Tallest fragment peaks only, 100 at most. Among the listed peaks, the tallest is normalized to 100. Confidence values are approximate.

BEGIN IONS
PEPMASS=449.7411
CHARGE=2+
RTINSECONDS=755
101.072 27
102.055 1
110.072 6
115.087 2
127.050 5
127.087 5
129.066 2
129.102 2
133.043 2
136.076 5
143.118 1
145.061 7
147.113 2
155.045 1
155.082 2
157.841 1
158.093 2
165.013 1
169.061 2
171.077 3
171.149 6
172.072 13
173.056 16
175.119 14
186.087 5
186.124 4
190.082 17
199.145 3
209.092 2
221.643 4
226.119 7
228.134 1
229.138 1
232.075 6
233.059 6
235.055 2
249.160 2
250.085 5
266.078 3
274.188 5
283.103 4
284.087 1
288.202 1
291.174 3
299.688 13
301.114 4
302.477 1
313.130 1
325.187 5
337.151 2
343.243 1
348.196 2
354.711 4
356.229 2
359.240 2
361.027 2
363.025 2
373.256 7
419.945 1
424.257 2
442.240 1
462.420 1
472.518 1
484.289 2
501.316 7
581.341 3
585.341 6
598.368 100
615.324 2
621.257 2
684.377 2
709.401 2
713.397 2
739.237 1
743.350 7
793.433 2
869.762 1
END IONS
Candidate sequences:
- DGQPQVVR [high]
Molecular formula: C37H63N13O13
Monoisotopic mass: 897.4668 Da
Precursor mass error: +0.9 ppm
Intensity explained: 62%
Taxon: Homo sapiens
Measured neutral mass: 897.468 Da
Stretches of unproven order: D1-G2
Assignments:
Imm-Q	101.072
a2	145.061
b2-H2O	155.045
y1-NH3	158.093
int. VV-CO	171.149
b2	173.056
y1	175.119
int. GQ	186.087
int. VV	199.145
int. QP	226.119
int. QV	228.134
y2	274.188
b3-H2O	283.103
b3-NH3	284.087
y5-NH3++	291.174
y5++	299.688
b3	301.114
int. PQV	325.187
y3-NH3	356.229
y3	373.256
int. PQVV	424.257
y4-NH3	484.289
y4	501.316
y5-NH3	581.341
y5	598.368
y6-NH3	709.401

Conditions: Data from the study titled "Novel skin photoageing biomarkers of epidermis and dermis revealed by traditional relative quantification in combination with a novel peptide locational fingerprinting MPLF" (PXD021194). Source species: Homo sapiens. Enzyme used for proteolysis: trypsin. Instrument: Q Exactive.